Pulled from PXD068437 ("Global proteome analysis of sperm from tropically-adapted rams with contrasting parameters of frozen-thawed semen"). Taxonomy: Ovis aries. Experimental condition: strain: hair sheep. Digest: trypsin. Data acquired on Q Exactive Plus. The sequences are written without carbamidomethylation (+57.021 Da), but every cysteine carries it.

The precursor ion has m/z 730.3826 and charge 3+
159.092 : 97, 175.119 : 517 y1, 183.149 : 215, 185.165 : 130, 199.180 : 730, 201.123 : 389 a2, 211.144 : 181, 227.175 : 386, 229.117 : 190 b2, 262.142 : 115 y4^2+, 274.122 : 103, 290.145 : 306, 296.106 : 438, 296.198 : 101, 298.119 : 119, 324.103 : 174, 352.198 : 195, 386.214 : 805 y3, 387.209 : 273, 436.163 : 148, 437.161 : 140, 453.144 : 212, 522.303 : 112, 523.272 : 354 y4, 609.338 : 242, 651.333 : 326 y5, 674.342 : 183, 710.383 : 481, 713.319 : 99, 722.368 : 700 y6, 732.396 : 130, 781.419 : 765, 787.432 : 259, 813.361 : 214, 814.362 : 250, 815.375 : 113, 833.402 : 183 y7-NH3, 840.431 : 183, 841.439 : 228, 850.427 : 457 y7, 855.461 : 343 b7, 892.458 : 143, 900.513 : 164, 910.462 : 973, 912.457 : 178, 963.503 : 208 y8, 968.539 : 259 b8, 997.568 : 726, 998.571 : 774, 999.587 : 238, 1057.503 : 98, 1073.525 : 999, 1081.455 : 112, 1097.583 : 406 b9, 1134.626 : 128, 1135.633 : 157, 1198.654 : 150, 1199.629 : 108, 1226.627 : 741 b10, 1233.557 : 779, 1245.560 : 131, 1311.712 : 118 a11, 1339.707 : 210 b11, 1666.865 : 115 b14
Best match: DIILREDLEELQAQHPNR
Confidence: 99%
Competing matches: none
Chemical formula: C93H153N29O32
Theoretical neutral mass: 2188.1236 Da
Precursor mass error: +1.1 ppm
Share of listed intensity explained: 33%
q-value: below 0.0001
Source protein: NADH-cytochrome b5 reductase (JEQ12_004036, A0A835ZX95)
Residues: 219-236
Species: Ovis aries
Neutral mass: 2188.126 Da